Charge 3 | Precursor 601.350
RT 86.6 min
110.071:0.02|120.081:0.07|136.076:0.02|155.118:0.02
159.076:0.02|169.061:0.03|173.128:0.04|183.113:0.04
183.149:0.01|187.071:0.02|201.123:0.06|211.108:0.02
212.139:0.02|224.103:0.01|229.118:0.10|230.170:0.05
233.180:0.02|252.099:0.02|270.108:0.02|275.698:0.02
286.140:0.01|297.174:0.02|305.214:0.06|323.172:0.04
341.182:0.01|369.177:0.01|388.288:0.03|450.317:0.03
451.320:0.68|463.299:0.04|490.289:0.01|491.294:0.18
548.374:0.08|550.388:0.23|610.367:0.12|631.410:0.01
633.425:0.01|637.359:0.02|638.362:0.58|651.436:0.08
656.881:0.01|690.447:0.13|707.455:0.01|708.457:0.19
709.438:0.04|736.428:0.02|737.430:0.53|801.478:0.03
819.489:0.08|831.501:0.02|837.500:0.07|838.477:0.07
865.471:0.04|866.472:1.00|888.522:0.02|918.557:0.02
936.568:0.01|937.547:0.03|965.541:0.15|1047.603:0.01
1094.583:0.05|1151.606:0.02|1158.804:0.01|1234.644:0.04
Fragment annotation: 451.320 y(1) | 550.388 y(2) | 275.698 y(2)(2+) | 651.436 y(3) | 708.457 y(4) | 837.500 y(5) | 936.568 y(6) | 491.294 b(1) | 638.362 b(2) | 737.430 b(3) | 866.472 b(4) | 965.541 b(5) | 1094.583 b(6) | 1151.606 b(7) | 633.425 y(3)-18 | 690.447 y(4)-18 | 819.489 y(5)-18 | 918.557 y(6)-18 | 1047.603 y(7)-18 | 1234.644 b(8)-18 | 463.299 a(1) | 610.367 a(2) | 709.438 a(3) | 838.477 a(4) | 937.547 a(5) | 159.076 internal GT | 169.061 internal EG-18 | 173.128 internal TV-28 | 183.113 internal TV-18 | 187.071 internal EG | 201.123 internal TV | 211.108 internal VE-18 | 229.118 internal VE | 286.140 internal VEG | 120.081 immonium F | 305.214 whole tag
Likeliest peptide: [TMTpro]-WFVEVEGTVK[TMTpro] (very high)
Molecular formula: C73[13C]14H134N14[15N]4O22 | Calculated mass: 1801.0271 Da | Share of listed intensity explained: 88% | Backbone bonds with an ion: 9 of 9 | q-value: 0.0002 | Protein's organism: Rattus norvegicus | Measured neutral mass: 1801.028 Da | Order not shown by the fragments: none

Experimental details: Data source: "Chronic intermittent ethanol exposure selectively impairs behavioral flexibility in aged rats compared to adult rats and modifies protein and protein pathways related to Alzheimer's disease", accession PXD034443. The sample was taken from Rattus norvegicus. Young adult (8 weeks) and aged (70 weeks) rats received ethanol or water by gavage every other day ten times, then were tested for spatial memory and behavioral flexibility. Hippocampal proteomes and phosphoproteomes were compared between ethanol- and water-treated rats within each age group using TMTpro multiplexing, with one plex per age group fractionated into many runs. Recorded for this sample: material: hippocampus; time: young adult (8 weeks old at start); tmt mix: ethanol gavage and water gavage rats; fraction: 10. The peptides come from proteins digested with trypsin. The data come from Q Exactive HF.